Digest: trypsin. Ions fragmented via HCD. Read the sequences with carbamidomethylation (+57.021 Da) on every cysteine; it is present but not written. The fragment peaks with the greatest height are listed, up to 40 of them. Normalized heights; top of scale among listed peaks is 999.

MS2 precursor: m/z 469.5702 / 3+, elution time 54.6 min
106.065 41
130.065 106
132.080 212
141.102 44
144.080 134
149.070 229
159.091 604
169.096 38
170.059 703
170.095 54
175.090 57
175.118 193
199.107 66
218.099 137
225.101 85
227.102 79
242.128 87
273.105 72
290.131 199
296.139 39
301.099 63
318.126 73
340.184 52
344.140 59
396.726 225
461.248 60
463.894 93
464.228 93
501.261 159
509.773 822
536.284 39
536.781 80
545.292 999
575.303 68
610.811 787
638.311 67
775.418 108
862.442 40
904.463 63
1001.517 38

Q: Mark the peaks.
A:
- 545.292: y(9)++
- 509.773: y(8)++
- 610.811: y(10)++
- 159.091: immonium W
- 396.726: y(6)++
- 290.131: a(2)
- 175.118: y(1)
- 501.261: y(8)-NH3++
- 775.418: y(6)-NH3
- 464.228: parent-NH3+++ M+1
- 463.894: parent-NH3+++
- 536.781: y(9)-NH3++
- 227.102: int PE
- 318.126: b(2)
- 575.303: y(4)-NH3
- 199.107: int PE-CO
- 904.463: y(7)-NH3
- 461.248: y(7)++
- 340.184: y(8)+++
- 141.102: int AP-CO
- 536.284: y(9)-H2O++
- 1001.517: y(8)-NH3
- 169.096: int AP

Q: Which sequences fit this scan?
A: WMAPESINFRR
Assignment confidence: 99%